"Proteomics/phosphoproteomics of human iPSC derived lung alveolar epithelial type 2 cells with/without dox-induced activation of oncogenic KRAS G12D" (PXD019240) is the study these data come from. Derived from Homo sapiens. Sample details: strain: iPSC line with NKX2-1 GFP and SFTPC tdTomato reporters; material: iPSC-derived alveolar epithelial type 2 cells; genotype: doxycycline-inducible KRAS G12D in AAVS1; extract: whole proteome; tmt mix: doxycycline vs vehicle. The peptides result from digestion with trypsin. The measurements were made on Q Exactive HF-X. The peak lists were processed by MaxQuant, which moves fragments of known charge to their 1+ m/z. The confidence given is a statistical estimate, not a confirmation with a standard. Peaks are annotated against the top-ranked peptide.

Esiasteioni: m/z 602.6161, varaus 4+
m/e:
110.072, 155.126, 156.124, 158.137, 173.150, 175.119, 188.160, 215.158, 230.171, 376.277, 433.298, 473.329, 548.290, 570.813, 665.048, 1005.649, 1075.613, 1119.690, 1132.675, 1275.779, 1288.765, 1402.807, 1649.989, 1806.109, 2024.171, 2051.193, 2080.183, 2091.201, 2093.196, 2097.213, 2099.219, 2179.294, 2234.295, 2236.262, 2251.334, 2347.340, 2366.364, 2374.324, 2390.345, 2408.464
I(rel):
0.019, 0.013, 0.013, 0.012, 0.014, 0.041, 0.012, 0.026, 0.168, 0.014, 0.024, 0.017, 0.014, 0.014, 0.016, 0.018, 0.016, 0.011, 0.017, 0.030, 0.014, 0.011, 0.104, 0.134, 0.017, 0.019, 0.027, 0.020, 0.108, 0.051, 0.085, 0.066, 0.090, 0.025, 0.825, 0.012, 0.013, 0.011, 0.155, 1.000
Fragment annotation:
* 376.277 = y1+ +K(+229.16)
* 433.298 = y2+ +G
* 1005.649 = y5+ +SQK(+229.16)
* 1119.690 = y6+ +N
* 1275.779 = y8+ +GV
* 548.290 = b4+
* 1132.675 = b7+ +VQK(+229.16)
* 1288.765 = b9+ +GV
* 1402.807 = b10+ +N
* 230.171 = cleaved tag
Likeliest peptide: (+229.16)-SGSSVQK(+229.16)GVNSQK(+229.16)GK(+229.16) [0.90]
Mods: a TMT 6/10/11-plex tag on the N-terminus, a TMT 6/10/11-plex tag on K7, a TMT 6/10/11-plex tag on K13 and a TMT 6/10/11-plex tag on K15
Chemical formula: C92[13C]16H187N25[15N]4O31
Matched intensity: 10%
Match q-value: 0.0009
Observed mass: 2406.435 Da
Order taken from the database: S1-S4, V5-K7, G8-V9, S11-K13